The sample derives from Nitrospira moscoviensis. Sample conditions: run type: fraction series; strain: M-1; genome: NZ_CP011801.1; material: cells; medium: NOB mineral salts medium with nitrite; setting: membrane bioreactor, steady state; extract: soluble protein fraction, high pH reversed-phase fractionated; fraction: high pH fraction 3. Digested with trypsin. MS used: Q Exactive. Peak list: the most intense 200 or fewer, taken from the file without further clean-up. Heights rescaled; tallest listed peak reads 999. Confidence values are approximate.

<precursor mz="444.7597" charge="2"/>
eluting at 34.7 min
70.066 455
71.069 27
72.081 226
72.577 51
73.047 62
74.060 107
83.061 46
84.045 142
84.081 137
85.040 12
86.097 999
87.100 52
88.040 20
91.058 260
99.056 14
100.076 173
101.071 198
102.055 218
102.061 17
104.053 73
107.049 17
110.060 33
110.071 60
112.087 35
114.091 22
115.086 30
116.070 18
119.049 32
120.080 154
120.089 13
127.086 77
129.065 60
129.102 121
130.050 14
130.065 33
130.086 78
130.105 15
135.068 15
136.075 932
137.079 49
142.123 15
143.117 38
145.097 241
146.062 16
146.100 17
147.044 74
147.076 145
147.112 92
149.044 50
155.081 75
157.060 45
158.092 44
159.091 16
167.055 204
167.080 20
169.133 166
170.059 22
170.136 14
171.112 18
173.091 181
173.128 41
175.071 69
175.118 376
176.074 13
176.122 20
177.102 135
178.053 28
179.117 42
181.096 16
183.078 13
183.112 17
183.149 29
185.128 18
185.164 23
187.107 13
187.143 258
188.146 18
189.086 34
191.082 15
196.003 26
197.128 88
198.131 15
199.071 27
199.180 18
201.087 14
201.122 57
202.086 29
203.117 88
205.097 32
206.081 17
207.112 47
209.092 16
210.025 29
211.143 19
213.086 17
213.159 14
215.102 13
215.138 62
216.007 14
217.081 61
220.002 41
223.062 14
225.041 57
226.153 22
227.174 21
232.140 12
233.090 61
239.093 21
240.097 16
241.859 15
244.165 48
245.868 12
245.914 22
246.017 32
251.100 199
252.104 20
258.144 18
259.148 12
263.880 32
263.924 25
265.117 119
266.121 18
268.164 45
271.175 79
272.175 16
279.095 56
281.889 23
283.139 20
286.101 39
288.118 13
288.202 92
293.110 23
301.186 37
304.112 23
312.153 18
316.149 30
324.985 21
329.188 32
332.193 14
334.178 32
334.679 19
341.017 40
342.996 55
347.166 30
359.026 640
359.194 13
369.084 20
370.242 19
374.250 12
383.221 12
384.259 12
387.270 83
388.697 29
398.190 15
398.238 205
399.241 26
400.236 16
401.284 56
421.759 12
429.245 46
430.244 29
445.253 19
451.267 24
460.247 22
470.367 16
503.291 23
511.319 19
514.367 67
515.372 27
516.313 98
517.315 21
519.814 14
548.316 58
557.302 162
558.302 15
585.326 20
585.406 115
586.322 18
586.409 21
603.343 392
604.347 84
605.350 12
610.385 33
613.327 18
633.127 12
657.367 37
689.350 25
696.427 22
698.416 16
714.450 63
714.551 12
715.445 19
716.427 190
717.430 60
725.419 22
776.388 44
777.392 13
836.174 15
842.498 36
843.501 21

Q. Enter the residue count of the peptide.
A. Number of residues: 8.

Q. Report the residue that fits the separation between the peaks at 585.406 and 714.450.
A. The gap amounts to 129.044; the matching residue is glutamate (E) at residue mass 129.043.

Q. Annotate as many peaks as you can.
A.
y1: 175.118
y2: 288.202
y3: 401.284
y4: 514.367
y5: 585.406
y6: 714.450
b2: 175.071
b3: 304.112
y1-NH3: 158.092
y2-NH3: 271.175
y3-NH3: 384.259
b2-H2O: 157.060
b3-H2O: 286.101
a2: 147.076
immonium E-H2O: 84.045
immonium L/I: 86.097
immonium E: 102.055
immonium R-NH3: 112.087
immonium L/I iso1: 87.100
b2 iso1: 176.074
y1 iso1: 176.122
y4 iso1: 515.372
y5 iso1: 586.409

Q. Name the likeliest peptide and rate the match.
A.
1. SSEALLLR 95%
Likely also present: YDVIPGPK [z=2] - y1 147.112, y2 244.165, b2 279.095, y3 301.186, y4 398.238, y5 511.319, y6 610.385, y7 725.419